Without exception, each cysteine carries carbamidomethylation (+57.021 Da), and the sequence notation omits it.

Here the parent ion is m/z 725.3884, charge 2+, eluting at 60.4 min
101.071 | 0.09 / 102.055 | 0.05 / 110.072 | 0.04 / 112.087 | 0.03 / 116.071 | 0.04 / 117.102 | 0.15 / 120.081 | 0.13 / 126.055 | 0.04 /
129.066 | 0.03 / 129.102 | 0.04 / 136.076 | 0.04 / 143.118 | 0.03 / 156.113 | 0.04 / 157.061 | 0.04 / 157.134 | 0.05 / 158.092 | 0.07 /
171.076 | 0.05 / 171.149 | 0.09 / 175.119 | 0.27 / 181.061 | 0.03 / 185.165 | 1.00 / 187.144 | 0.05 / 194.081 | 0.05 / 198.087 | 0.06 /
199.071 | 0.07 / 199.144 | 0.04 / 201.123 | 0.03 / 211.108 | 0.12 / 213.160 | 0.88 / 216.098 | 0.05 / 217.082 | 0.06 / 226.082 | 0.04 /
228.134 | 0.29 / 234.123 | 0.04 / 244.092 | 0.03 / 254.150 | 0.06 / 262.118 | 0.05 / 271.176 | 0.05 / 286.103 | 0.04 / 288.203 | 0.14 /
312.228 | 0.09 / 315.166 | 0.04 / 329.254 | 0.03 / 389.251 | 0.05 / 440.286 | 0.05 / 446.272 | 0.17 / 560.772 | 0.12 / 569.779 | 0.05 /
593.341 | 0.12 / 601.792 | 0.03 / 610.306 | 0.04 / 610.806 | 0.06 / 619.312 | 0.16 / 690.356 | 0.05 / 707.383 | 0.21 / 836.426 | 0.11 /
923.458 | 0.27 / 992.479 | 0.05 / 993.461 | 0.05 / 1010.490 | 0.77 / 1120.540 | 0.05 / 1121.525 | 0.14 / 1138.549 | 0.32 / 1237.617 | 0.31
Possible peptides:
1) IVVQSSENFGTLR	0.99
Modifications: none
Chemical formula: C63H104N18O21
Calculated monoisotopic mass: 1448.7623 Da
Error: -0.1 ppm
Share of listed intensity explained: 87%
Bond coverage: 11 of 12
Precursor neutral mass: 1448.762 Da
Order taken from the database: I1-V2
Annotated peaks: {"Q immonium": 101.071, "E immonium": 102.055, "R-NH3 immonium": 112.087, "F immonium": 120.081, "y1-NH3": 158.092, "int VV-CO": 171.149, "y1": 175.119, "a2": 185.165, "int QS-H2O": 198.087, "int SE-H2O": 199.071, "int VV": 199.144, "b2": 213.160, "int QS": 216.098, "int SE": 217.082, "int EN-H2O": 226.082, "int VQ": 228.134, "int NF-CO": 234.123, "int EN": 244.092, "int NF": 262.118, "y2-NH3": 271.176, "y2": 288.203, "b3": 312.228, "int VQS": 315.166, "y3": 389.251, "b4": 440.286, "y4": 446.272, "y10-H2O++": 560.772, "y10++": 569.779, "y5": 593.341, "y11-H2O++": 610.306, "y11-H2O++ iso1": 610.806, "y11++": 619.312, "y6-NH3": 690.356, "y6": 707.383, "y7": 836.426, "y8": 923.458, "y9-H2O": 992.479, "y9-NH3": 993.461, "y9": 1010.490, "y10-H2O": 1120.540, "y10-NH3": 1121.525, "y10": 1138.549, "y11": 1237.617}

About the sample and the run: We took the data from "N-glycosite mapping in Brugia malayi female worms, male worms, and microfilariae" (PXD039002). Sample species: Brugia malayi. Recorded for this sample: material: microfilariae; time: microfilariae; treatment: PNGase F deglycosylation in 18O water; extract: total tryptic peptides (no enrichment). Proteins were cut into peptides with trypsin. Precursors were fragmented using HCD; instrument: Q Exactive.